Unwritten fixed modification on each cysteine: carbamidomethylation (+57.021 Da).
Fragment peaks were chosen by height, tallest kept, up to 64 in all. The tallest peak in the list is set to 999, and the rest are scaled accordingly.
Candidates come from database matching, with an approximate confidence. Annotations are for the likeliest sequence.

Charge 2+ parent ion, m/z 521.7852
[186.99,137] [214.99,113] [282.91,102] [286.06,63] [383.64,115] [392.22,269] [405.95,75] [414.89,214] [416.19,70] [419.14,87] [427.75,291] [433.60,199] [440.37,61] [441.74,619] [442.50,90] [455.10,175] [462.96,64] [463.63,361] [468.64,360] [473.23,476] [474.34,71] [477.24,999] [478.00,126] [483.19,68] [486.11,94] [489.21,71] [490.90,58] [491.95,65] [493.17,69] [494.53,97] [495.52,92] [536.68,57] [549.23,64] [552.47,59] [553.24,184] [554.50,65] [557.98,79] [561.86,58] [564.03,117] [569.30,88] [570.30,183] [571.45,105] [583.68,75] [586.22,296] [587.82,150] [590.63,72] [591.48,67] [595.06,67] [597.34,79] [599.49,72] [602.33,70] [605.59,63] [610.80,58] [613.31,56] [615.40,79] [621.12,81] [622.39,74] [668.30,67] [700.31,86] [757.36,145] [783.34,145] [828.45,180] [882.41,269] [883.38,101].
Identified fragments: 416.19 (y4), 473.23 (y5 +G), 586.22 (y6 +L), 700.31 (y7 +N), 757.36 (y8 +G), 828.45 (y9 +A), 414.89 (y9^2), 214.99 (b2 +DV), 286.06 (b3 +A), 570.30 (b6 +GNL), 783.34 (b8 +GR), 392.22 (b8^2), 882.41 (b9 +V), 441.74 (b9^2), 477.24 (b10^2 +A), 569.30 (y6-NH3), 553.24 (b6-NH3), 186.99 (a2), 474.34 (y5 13C), 883.38 (b9 13C)
Best candidate: DVAGNLGRVAA (firm)
Modifications: none
Precursor mass error: -0.8 ppm
Intensity explained: 51%
Backbone bonds with an ion: 9 of 10
From protein: Apoptosis-inducing factor 1 (aif1, Q10499)
Species: Schizosaccharomyces pombe
Precursor neutral mass: 1041.556 Da
Order not fixed by the main ion series: D1-V2

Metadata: The sample was sourced from Schizosaccharomyces pombe OY26. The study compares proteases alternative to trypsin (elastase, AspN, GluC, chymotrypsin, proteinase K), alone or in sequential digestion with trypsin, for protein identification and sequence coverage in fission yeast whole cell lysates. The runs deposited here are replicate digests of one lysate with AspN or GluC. The peptides come from proteins digested with Asp-N. Instrument and fragmentation method: LTQ Orbitrap Elite, CID. Fragments were measured at unit resolution, so match them within 0.5 m/z.